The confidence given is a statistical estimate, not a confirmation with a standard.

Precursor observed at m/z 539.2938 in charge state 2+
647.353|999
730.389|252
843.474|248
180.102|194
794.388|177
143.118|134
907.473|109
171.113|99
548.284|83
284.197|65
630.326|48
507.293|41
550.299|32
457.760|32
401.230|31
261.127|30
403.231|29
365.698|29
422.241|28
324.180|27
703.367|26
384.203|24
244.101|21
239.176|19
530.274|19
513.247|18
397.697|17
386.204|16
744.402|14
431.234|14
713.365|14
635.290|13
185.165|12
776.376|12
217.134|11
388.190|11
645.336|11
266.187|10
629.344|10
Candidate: AVIM(ox)PFREV (high)
Modified residues: oxidation on M4
Chemical formula: C49H80N12O13S
Theoretical neutral mass: 1076.5689 Da
Precursor error: +3.9 ppm
Matched intensity: 82%
Bond coverage: 5 of 8
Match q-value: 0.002
Protein: Protein TANC1 (TANC1, Q9C0D5)
Fragment ions: a2 143.12; b2 171.11; IM(ox) internal 261.13; b3-H2O 266.19; b3 284.20; y5 2+ 324.18; y6-CH4SO 2+ 365.70; y3-NH3 386.20; y6 2+ 397.70; PFR internal 401.23; y3 403.23; b4 431.23; p-CH4SO 2+ 507.29; PFRE internal 530.27; y4 550.30; y5-H2O 629.34; y5-NH3 630.33; y5 647.35; y6-CH4SO 730.39; y6-H2O 776.38; y6 794.39; y7-CH4SO 843.47; y7 907.47

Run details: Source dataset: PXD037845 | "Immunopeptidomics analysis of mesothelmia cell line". This one is from Homo sapiens. No enzymatic digestion preceded the measurement of these peptides. Instrument = Orbitrap Fusion.